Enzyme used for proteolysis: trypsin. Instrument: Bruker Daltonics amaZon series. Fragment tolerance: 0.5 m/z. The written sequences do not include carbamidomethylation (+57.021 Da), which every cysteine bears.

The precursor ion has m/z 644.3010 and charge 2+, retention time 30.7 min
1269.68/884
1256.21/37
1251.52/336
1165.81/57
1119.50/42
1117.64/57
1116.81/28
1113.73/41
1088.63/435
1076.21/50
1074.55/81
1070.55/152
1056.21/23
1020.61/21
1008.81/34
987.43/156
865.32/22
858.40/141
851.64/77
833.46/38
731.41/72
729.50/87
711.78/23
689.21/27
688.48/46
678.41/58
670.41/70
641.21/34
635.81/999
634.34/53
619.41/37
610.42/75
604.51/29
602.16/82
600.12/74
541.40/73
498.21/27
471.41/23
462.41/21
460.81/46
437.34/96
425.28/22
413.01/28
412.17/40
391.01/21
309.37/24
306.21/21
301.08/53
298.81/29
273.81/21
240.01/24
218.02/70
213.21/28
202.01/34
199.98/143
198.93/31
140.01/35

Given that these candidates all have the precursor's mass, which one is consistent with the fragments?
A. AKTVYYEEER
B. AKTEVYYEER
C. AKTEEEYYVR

It is C, AKTEEEYYVR. How many b and y ions does each candidate match? 5 for A, 6 for B and 12 for C.

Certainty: almost certain
Peak annotations: 1088.63 y(8), 987.43 y(7), 1070.55 y(8)-H2O, 199.98 b(2), 858.40 y(6), 437.34 y(3), 729.50 y(5), 541.40 b(5)-H2O, 670.41 b(6)-H2O, 301.08 b(3), 688.48 b(6), 412.17 b(4)-H2O, 833.46 b(7)-H2O